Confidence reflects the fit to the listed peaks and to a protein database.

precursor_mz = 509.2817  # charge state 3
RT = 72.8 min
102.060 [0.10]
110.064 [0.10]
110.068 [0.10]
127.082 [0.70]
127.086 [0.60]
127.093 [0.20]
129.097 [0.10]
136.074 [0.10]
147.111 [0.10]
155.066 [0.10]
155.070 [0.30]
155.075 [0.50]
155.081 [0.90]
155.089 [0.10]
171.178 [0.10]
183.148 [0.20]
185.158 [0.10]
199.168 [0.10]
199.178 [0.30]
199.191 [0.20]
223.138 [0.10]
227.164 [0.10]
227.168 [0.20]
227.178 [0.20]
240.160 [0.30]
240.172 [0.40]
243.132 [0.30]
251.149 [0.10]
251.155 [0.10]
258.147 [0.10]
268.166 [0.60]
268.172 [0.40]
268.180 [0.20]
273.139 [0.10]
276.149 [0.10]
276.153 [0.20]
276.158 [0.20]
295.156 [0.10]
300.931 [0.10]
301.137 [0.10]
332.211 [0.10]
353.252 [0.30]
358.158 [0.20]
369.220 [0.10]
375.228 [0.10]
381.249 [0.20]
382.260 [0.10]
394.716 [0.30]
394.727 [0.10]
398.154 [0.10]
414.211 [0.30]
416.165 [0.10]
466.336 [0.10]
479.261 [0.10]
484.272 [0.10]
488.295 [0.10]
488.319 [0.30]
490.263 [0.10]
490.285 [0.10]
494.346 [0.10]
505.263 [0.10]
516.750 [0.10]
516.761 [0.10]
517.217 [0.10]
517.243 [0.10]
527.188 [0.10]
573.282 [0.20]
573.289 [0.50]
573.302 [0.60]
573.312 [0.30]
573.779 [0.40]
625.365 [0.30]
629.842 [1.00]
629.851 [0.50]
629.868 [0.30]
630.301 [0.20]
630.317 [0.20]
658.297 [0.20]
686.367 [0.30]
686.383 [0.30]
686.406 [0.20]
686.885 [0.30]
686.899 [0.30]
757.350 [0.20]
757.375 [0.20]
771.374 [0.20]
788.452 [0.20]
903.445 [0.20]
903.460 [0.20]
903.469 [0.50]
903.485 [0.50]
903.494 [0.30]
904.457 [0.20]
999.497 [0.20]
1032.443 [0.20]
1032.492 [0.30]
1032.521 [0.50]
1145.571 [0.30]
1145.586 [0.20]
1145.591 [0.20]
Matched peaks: 147.111: y1 +K, 276.153: y2 +E, 375.228: y3 +V, 625.365: y5 +HL, 394.716: y6 2+ +Y, 903.460: y7 +D, 1032.492: y8 +E, 516.750: y8 2+, 1145.586: y9 +L, 573.289: y9 2+, 629.842: y10 2+ +L, 686.383: y11 2+ +I, 155.081: b2 +GP, 268.166: b3 +I, 381.249: b4 +L, 258.147: y2-H2O, 127.086: a2, 240.172: a3, 353.252: a4, 358.158: internal LED, 414.211: internal YHL, 479.261: internal HLVE, 136.074: imm Y, 686.885: y11 2+ M+1
Top candidate: GPILLEDYHLVEK
Assignment confidence: 99%
Competing matches: -
Chemical formula: C71H112N16O21
Calculated mass: 1524.8188 Da
Precursor error: +2.9 ppm
Bonds covered: 10 of 12
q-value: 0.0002

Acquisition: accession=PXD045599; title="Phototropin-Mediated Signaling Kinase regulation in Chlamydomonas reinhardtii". The sample derives from Chlamydomonas reinhardtii. Peptides were produced with trypsin as the protease. What were the spectra measured on? TripleTOF 5600.